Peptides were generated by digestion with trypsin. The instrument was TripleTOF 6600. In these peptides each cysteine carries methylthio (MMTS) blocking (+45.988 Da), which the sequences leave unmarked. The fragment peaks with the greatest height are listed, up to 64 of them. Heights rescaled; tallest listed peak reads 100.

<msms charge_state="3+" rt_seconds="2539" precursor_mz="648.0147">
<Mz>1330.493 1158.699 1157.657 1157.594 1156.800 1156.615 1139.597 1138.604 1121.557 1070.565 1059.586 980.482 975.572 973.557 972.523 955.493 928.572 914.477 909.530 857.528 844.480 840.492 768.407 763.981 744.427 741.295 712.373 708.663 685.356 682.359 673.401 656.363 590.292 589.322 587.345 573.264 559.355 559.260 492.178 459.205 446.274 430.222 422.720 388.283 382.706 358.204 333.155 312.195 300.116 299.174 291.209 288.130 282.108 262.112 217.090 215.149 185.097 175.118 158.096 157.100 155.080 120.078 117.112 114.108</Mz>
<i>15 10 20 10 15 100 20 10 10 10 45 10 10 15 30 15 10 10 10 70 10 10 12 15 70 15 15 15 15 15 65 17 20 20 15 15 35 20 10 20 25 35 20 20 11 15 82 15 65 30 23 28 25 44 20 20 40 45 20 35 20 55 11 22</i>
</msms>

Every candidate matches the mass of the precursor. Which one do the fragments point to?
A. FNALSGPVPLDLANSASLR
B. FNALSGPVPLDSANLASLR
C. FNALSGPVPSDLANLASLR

The answer is C, FNALSGPVPSDLANLASLR. b and y ions matched: 7 for A, 10 for B and 12 for C.

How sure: 99%
What each peak is: 175.118 = y1, 446.274 = y4, 559.355 = y5, 673.401 = y6, 744.427 = y7, 857.528 = y8, 972.523 = y9, 1059.586 = y10, 1156.615 = y11, 262.112 = b2, 333.155 = b3, 590.292 = b6, 158.096 = y1-NH3, 358.204 = y3-NH3, 656.363 = y6-NH3, 840.492 = y8-NH3, 955.493 = y9-NH3, 1138.604 = y11-H2O, 1139.597 = y11-NH3, 573.264 = b6-NH3, 768.407 = b8-H2O, 155.080 = GP internal, 282.108 = PSD-H2O internal, 299.174 = NAL internal, 300.116 = PSD internal, 120.078 = imm(F)